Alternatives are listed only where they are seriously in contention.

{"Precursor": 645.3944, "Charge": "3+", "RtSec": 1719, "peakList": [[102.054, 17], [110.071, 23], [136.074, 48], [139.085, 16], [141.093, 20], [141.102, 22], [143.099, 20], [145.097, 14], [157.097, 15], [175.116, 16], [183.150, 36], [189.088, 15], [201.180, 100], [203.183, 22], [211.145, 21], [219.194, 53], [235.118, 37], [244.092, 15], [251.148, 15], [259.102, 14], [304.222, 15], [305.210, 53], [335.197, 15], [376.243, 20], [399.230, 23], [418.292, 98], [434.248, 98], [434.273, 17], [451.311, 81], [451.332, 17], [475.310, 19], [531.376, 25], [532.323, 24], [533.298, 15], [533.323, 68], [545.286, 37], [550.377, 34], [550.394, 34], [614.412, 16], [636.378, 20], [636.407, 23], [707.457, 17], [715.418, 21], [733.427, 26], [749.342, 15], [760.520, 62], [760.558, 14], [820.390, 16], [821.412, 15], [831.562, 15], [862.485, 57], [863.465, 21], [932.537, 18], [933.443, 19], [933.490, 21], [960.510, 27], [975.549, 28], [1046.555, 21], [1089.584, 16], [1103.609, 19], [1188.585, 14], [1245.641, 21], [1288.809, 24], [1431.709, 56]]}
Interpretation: [iTRAQ8plex]-EVISELQAPIVK[iTRAQ8plex]
Reliability: very high
Molecular formula: C74[13C]14H152N20[15N]2O25 | Precursor mass error: -4.9 ppm | Share of listed intensity explained: 32% | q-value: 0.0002 | Species: Arachis hypogaea | Neutral mass: 1933.161 Da | Order not shown by the fragments: I3-S4, P9-I10
Interpreted peaks: 102.054 = Imm-E; 305.210 = cleaved tag; 434.248 = b1; 451.311 = y1; 533.323 = b2; 550.394 = y2; 636.378 = y9-NH3^2+; 715.418 = b4-H2O; 733.427 = b4; 760.520 = y4; 831.562 = y5; 862.485 = b5; 975.549 = b6; 1103.609 = b7

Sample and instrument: The sample material stems from Arachis hypogaea. Sample conditions: run type: fraction series; material: shell; extract: high-pH reversed-phase peptide fraction; itraq channels: mixed treatment conditions. Protease: trypsin. The peptides were measured on TripleTOF 5600.